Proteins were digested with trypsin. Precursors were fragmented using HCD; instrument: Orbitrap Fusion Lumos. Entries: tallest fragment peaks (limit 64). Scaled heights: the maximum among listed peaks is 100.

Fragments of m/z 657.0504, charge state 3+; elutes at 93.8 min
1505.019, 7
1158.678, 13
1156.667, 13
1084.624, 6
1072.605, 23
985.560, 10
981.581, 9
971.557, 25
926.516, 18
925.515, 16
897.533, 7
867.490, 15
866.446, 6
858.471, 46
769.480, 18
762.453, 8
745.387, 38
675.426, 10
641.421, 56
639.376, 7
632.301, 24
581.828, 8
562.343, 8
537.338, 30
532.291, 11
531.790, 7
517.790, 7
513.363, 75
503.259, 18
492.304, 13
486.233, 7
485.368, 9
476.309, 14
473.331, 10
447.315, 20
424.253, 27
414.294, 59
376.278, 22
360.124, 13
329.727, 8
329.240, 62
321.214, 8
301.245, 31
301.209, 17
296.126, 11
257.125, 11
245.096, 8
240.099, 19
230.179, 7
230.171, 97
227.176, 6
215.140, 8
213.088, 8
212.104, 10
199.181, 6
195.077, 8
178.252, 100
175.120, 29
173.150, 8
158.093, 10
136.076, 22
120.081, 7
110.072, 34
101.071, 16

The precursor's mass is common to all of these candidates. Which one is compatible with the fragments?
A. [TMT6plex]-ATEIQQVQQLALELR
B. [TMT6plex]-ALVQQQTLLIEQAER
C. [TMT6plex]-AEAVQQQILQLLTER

B. Tally of matched b and y ions: 2 for A, 13 for B and 2 for C.

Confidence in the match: secure, 99%
Ion assignments: {"immonium Q": 101.071, "y_1-17": 158.093, "y_1": 175.120, "tag ion": 230.171, "b_1": 301.209, "b_2": 414.294, "a_3": 485.368, "y_4-17": 486.233, "y_4": 503.259, "b_3": 513.363, "y_5": 632.301, "b_4": 641.421, "y_6": 745.387, "b_5": 769.480, "y_7": 858.471, "b_6": 897.533, "y_8": 971.557, "y_9": 1072.605}